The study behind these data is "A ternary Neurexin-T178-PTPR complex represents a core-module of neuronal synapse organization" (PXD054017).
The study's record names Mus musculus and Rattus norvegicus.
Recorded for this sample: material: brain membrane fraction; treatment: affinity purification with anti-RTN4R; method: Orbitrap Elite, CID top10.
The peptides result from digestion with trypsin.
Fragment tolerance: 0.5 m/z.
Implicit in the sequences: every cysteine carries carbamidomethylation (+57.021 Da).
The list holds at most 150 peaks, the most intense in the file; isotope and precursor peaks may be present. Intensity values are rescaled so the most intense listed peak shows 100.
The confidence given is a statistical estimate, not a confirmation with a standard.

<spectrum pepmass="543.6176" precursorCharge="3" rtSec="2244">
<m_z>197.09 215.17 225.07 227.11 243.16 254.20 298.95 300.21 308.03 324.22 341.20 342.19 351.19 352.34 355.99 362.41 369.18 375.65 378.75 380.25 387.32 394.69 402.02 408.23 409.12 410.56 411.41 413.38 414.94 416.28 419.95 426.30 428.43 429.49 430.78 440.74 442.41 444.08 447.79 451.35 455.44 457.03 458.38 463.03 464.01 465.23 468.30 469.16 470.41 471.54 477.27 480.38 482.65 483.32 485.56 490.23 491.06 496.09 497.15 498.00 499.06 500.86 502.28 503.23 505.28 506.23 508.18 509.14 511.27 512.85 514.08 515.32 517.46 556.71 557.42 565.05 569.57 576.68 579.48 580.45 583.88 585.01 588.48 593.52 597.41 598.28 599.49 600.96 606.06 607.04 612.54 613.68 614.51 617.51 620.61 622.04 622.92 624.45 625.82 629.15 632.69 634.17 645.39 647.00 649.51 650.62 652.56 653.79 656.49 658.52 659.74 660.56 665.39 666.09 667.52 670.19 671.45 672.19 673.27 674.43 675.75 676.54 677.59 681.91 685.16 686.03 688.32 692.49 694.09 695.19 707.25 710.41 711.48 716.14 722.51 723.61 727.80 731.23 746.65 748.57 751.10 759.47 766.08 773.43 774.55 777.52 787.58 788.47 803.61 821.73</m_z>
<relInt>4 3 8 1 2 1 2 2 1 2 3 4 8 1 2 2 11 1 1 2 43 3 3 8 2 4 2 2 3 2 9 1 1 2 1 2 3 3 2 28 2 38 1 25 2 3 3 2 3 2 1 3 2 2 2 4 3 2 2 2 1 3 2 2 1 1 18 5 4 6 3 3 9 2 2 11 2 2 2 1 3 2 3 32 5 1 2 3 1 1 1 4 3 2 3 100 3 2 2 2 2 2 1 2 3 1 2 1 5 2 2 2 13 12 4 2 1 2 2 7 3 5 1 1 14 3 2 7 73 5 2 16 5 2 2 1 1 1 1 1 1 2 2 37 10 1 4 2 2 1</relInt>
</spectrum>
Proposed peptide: ELGSGGNLKPWQSQK
Probability: 0.99
Precursor error: -0.5 ppm
Matched intensity: 54%
Cleavages seen: 9 of 14
Residues the ladder does not order: E1-L2, P10-W11, Q12-K15
Annotation: 490.23 y(4), 773.43 y(6), 451.35 y(7)++, 508.18 y(8)++, 565.05 y(9)++, 593.52 y(10)++, 622.04 y(11)++, 665.39 y(12)++, 694.09 y(13)++, 463.03 y(13)+++, 225.07 b(2)-H2O, 369.18 b(4)-H2O, 710.41 b(8)-H2O, 419.95 b(9)-H2O++, 387.32 b(4) or y(6)++, 711.48 b(8)-H2O iso1, 774.55 y(6) iso1